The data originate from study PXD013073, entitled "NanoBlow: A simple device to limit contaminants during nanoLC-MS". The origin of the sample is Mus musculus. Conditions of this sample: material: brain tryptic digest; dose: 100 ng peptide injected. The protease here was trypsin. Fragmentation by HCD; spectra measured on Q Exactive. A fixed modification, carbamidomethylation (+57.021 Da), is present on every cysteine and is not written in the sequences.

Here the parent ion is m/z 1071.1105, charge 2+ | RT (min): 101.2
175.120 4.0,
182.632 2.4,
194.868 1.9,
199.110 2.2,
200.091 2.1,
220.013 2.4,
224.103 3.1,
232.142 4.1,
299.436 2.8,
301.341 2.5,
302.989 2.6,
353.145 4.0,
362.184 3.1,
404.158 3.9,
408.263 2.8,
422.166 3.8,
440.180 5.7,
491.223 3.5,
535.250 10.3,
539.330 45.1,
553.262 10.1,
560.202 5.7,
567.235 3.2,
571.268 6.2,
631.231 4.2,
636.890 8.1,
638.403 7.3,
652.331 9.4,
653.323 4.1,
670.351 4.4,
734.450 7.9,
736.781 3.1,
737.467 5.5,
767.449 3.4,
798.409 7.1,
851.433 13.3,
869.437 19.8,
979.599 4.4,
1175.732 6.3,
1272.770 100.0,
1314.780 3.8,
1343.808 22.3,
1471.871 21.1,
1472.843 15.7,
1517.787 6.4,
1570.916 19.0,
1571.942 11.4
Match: EGPSSIVQAPPVLEVVPPLGR
Confidence: 99%
Chemical formula: C97H161N25O29
Monoisotopic mass: 2140.1892 Da
Mass error: +8.0 ppm
Bond coverage: 11 of 20
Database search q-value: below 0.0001
Taxon: Mus musculus
Assignments: 175.12 (y1+), 232.14 (y2+), 539.33 (y5+), 638.40 (y6+), 737.47 (y7+), 979.60 (y9+), 1175.73 (y11+), 1272.77 (y12+), 636.89 (y12++), 1343.81 (y13+), 1471.87 (y14+), 1570.92 (y15+), 571.27 (b6+), 670.35 (b7+), 798.41 (b8+), 869.44 (b9+), 353.15 (b4-H2O+), 440.18 (b5-H2O+), 553.26 (b6-H2O+), 652.33 (b7-H2O+), 851.43 (b9-H2O+)